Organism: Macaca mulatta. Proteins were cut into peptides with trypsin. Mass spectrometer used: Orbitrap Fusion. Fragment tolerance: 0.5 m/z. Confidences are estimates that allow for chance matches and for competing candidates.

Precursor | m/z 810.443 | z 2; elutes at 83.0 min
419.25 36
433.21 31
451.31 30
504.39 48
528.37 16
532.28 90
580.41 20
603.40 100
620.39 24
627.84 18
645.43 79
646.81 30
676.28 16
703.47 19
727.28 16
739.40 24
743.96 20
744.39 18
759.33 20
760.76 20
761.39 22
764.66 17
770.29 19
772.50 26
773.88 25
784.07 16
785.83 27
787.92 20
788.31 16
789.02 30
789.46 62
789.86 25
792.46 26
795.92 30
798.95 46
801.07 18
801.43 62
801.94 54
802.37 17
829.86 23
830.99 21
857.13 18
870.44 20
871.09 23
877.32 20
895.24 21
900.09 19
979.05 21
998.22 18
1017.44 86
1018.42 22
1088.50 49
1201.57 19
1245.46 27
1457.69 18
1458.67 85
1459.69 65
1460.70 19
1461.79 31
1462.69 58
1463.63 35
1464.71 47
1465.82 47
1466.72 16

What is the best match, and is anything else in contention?
[TMTpro]-NLAPTWEELSR
Reliability: very strong

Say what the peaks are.
y8 at 1017.44, y9 at 1088.50, y10 at 1201.57, b1 at 419.25, b2 at 532.28, b3 at 603.40, b8 at 1245.46, a2 or y4 at 504.39, y8 13C at 1018.42

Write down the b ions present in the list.
b1, b2, b3 and b8.